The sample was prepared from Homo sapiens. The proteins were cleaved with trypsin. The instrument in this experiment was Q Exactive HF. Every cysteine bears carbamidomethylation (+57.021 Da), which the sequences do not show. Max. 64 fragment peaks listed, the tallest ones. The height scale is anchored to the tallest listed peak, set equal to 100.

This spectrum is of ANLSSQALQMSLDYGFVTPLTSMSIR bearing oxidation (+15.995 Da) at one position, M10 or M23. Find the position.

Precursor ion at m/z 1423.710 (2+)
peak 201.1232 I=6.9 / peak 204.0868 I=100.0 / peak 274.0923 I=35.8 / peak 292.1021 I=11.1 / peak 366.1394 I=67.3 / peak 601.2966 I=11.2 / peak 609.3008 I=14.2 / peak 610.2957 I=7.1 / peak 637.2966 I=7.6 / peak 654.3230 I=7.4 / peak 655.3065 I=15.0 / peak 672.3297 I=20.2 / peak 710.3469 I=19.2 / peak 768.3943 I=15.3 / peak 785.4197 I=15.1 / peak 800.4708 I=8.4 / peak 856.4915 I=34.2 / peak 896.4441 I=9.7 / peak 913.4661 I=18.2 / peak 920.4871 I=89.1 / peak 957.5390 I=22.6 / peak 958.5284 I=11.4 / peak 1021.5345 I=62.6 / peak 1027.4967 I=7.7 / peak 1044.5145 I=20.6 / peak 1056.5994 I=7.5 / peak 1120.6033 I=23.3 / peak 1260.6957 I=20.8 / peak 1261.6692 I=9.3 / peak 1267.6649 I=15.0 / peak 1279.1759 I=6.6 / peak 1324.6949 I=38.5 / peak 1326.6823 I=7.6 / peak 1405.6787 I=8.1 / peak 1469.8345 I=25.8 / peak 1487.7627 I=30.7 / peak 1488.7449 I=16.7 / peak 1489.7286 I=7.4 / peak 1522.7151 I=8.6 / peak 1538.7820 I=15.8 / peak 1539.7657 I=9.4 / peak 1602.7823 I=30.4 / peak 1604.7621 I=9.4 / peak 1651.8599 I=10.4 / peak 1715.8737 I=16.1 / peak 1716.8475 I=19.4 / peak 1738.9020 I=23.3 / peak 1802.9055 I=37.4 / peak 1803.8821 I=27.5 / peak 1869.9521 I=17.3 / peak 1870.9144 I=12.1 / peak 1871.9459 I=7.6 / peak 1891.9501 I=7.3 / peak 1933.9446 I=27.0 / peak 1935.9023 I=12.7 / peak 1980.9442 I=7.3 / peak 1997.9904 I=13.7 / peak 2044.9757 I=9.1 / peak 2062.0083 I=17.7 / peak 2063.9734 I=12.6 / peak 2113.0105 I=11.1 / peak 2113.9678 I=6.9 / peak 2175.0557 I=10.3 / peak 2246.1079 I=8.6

On the basis of y8 at 920.4871, y9 at 1021.5345 and y12 at 1324.6949, the site that fits is M23, not M10. Site assignment: M23 (ANLSSQALQMSLDYGFVTPLTSM(ox)SIR).

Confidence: firm, 99%
Assignments: 201.1232 int. LS | 601.2966 b6 | 609.3008 y5 | 654.3230 b7-H2O | 655.3065 b7-NH3 | 672.3297 b7 | 710.3469 y6 | 768.3943 b8-NH3 | 785.4197 b8 | 856.4915 y8-CH4SO | 896.4441 b9-NH3 | 913.4661 b9 | 920.4871 y8 | 957.5390 y9-CH4SO | 1021.5345 y9 | 1027.4967 b10-NH3 | 1044.5145 b10 | 1056.5994 y10-CH4SO | 1120.6033 y10 | 1260.6957 y12-CH4SO | 1267.6649 y11 | 1324.6949 y12 | 1487.7627 y13 | 1522.7151 b14 | 1538.7820 y14-CH4SO | 1602.7823 y14 | 1651.8599 y15-CH4SO | 1715.8737 y15 | 1738.9020 y16-CH4SO | 1802.9055 y16 | 1869.9521 y17-CH4SO | 1933.9446 y17 | 1997.9904 y18-CH4SO | 2044.9757 y18-NH3 | 2062.0083 y18 | 2175.0557 y19 | 2246.1079 y20